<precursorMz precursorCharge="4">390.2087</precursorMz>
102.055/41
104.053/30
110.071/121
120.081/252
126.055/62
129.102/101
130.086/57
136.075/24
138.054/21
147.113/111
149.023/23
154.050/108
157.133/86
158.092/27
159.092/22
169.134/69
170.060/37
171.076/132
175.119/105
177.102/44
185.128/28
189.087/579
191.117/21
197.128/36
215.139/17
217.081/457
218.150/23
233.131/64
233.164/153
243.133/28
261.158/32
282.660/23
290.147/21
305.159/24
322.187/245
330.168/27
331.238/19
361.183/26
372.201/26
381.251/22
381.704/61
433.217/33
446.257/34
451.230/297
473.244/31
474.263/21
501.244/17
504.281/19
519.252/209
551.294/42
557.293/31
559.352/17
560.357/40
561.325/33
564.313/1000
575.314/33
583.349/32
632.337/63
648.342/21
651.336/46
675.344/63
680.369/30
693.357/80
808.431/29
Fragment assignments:
mz,ion
147.113,y1 +K
218.150,y2 +A
331.238,y3 +L
446.257,y4 +D
680.369,y6 +PH
808.431,y8 +GA
473.244,y9 2+ +H
557.293,y11 2+ +PA
129.102,y1-H2O
130.086,y1-NH3
197.128,b2-CH4SO
381.251,b4-CH4SO
233.131,a2
104.053,M immonium
110.071,H immonium
Proposed sequence: M(+15.99)LAIPAHGAPHDLAK
Est. probability: 90%
Calculated monoisotopic mass: 1556.8133 Da; Cleavages seen: 8 of 14; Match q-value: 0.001; Precursor neutral mass: 1556.806 Da; Order not fixed by the main ion series: M1-I4, P5-A6, G8-A9, P10-H11

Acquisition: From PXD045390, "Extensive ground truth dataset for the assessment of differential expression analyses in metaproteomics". Protein cleavage by trypsin. Peptides were fragmented with HCD and the spectra were recorded on Orbitrap Exploris 480.